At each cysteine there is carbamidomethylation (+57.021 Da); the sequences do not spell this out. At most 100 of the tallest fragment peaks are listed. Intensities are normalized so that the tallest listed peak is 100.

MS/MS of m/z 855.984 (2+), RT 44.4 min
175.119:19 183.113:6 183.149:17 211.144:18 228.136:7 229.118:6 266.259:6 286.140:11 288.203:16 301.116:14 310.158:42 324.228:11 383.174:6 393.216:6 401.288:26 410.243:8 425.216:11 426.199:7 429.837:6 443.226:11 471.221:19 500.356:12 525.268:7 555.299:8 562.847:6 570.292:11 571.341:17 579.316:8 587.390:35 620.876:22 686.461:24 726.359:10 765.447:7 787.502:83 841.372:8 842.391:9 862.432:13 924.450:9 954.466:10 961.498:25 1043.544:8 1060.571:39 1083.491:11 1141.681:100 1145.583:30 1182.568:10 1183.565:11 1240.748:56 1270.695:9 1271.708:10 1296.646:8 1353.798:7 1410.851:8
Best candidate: GGADGLVK[+226.0776]TVSVLLR
Match probability: 0.90
Modifications: biotinylation on K8 | Calculated mass: 1709.9498 Da | Backbone bonds with an ion: 10 of 14 | Precursor neutral mass: 1709.953 Da | Order taken from the database: G1-D4, G5-L6
Peak annotations: 175.119: y1 +R, 288.203: y2 +L, 401.288: y3 +L, 500.356: y4 +V, 587.390: y5 +S, 686.461: y6 +V, 787.502: y7 +T, 1141.681: y8 +K[+226.0776], 571.341: y8 2+, 1240.748: y9 +V, 620.876: y9 2+, 1410.851: y11 +GL, 301.116: b4, 471.221: b6 +GL, 570.292: b7 +V, 924.450: b8 +K[+226.0776], 443.226: a6, 286.140: int DGL, 555.299: int VK[+226.0776]T

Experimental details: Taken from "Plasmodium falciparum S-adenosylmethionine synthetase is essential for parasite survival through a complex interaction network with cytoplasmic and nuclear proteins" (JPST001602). The sample: organism: Plasmodium falciparum; strain: NF54; extract: streptavidin pull-down of biotinylated proteins; method: nanoLC-MS/MS Orbitrap Exploris 480 DDA positive mode. For digestion, trypsin was used. The technique used to fragment the peptides was HCD.